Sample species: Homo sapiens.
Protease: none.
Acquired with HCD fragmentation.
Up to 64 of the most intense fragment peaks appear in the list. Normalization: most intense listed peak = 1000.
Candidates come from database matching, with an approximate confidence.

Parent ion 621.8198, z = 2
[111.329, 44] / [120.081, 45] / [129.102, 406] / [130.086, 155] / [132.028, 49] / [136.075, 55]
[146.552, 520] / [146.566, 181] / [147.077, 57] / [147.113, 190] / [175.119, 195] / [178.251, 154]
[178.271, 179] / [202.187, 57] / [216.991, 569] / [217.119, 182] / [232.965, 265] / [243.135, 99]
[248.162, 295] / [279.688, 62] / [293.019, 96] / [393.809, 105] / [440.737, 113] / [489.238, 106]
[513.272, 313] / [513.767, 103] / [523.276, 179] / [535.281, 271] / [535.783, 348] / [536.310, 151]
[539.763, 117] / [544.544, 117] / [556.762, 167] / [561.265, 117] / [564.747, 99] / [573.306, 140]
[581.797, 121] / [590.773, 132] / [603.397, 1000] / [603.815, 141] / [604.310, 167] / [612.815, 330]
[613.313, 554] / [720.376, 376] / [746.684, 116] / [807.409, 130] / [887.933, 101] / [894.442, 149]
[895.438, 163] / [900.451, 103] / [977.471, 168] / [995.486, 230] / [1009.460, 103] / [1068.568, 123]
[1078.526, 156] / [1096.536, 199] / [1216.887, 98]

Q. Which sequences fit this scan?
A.
1. RLFTSDSSTTK, probability 99%

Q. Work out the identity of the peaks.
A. imm. F 120.081, y1-H2O 129.102, y1-NH3 130.086, y1 147.113, y2 248.162, b9-H2O++ 489.238, y5 523.276, b10-H2O++ 539.763, prec-H2O++ 612.815, prec-NH3++ 613.313, b6 720.376, b7 807.409, b8 894.442, b8 13C 895.438, b9-H2O 977.471, b9 995.486, b10-H2O 1078.526, b10 1096.536

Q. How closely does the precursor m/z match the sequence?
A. The theoretical value, m/z 621.8199, yields a relative error of -0.1 ppm.